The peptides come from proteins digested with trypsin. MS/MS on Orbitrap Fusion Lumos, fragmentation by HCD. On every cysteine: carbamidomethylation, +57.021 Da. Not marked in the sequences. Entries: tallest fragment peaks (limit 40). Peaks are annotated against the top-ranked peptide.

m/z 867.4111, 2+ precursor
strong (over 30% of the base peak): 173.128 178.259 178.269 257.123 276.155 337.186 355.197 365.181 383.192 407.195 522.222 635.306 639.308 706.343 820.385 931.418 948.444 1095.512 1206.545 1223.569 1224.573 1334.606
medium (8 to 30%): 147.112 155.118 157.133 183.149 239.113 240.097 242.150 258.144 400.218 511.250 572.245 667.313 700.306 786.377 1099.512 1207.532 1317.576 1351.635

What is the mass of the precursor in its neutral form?
From (m/z − 1.00728) × 2 we get 1732.808 Da.

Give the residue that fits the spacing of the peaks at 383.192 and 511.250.
The gap amounts to 128.058; the matching residue is glutamine (Q) at residue mass 128.059.

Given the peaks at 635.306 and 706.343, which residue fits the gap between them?
Difference 71.037, in line with alanine (A) (residue mass 71.037).

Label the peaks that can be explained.
147.11 y_1 +K
276.16 y_2 +E
407.20 y_3 +M
522.22 y_4 +D
635.31 y_5 +I
706.34 y_6 +A
820.39 y_7 +N
948.44 y_8 +Q
1095.51 y_9 +F
1223.57 y_10 +Q
1351.64 y_11 +Q
383.19 b_4
511.25 b_5 +Q
639.31 b_6 +Q
786.38 b_7 +F
1099.51 b_10 +QNA
258.14 y_2-H2O
931.42 y_8-NH3
1206.55 y_10-NH3
1334.61 y_11-NH3
667.31 y_11-H2O++
365.18 b_4-H2O
355.20 a_4
242.15 internal IQ
257.12 internal QQ
400.22 internal ASIQ
1224.57 y_10 M+1

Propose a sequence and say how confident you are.
[-17.0265]-QASIQQFQNAIDMEK
Match confidence: 99%

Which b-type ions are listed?
b4, b5, b6, b7 and b10.

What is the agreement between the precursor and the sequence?
By calculation the m/z is 867.4118, which means an error of -0.8 ppm.

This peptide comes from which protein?
ATP synthase subunit b (ATP5PB, A0A096N2L0, Papio anubis), residues 140 to 154.